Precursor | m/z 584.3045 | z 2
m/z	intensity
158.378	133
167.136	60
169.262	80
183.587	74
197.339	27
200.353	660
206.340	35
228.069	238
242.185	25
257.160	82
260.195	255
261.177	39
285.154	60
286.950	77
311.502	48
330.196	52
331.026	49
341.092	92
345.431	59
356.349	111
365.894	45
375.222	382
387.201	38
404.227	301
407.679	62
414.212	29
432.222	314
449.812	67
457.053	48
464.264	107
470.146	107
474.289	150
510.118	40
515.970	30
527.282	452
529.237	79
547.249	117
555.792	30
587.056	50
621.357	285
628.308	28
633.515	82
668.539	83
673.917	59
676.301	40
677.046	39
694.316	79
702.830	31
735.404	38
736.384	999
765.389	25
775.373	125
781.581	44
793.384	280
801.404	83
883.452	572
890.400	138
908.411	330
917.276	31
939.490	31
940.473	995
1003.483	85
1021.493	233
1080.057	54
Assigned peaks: y2 +IK (260.195), y3 +N(deam) (375.222), y4 +V (474.289), y5 +F (621.357), y6 +N(deam) (736.384), y7 +F (883.452), y8 +G (940.473), y9 2+ +L (527.282), y10 2+ +G (555.792), b4 (285.154), b5 +F (432.222), b6 +N(deam) (547.249), b7 +F (694.316), b8 +V (793.384), b9 +N(deam) (908.411), b10 +I (1021.493), y2-H2O (242.185), b5-H2O (414.212), b6-H2O (529.237), b7-H2O (676.301), b8-H2O (775.373), b9-H2O (890.400), b10-H2O (1003.483), a4 (257.160), a5 (404.227), a8 (765.389)
Peptide candidates:
* GGLGFN(deam)FVN(deam)IK (prob. 0.99)
Mods: deamidation on N6 and deamidation on N9
Elemental formula: C55H82N12O16
Calculated mass: 1166.5972 Da
Error: -2.3 ppm
Bonds covered: 10 of 10
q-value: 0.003
Protein match: Uncharacterized protein (A0A8R1WF36)
Protein positions: 87-97
Observed mass: 1166.594 Da

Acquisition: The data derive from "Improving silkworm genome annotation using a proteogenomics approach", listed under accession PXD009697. The sample was sourced from Bombyx mori. Proteolysis: trypsin. Note that the instrument was LTQ Orbitrap.